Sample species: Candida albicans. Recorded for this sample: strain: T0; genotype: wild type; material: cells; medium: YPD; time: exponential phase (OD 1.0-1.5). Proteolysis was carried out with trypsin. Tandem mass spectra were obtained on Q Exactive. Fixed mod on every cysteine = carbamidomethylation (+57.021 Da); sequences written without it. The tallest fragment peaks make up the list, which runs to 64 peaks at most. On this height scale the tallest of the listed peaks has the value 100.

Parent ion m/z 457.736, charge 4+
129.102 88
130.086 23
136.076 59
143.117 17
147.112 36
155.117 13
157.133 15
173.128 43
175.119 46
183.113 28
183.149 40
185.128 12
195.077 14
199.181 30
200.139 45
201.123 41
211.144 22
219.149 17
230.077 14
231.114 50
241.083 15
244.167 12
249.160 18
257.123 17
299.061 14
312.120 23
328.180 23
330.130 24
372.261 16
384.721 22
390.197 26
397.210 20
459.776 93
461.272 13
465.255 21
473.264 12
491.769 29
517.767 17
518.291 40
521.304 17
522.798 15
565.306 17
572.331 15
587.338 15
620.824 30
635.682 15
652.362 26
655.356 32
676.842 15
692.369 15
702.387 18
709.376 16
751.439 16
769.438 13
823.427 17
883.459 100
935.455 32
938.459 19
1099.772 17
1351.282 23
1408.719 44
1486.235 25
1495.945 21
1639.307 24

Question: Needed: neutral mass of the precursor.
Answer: 1826.915 Da, the result of (m/z minus 1.00728) times 4.

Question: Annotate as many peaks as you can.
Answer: y1 +K = 147.11; y3 +NE = 390.20; y4 +K = 518.29; y5 +H = 655.36; y5++ = 328.18; y6++ +L = 384.72; y7 +D = 883.46; y8++ +V = 491.77; y9++ +F = 565.31; b3 +EEA = 330.13; y1-H2O = 129.10; y1-NH3 = 130.09; y10-NH3++ = 620.82; b2-H2O = 241.08; b3-H2O = 312.12

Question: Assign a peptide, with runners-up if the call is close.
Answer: EEALQQFVDLHKNEK (very strong)

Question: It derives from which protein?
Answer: Fma1p (FMA1, A0A1D8PDA4), residues 199 to 213.

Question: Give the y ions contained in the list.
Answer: y1, y3, y4, y5, y6, y7, y8 and y9.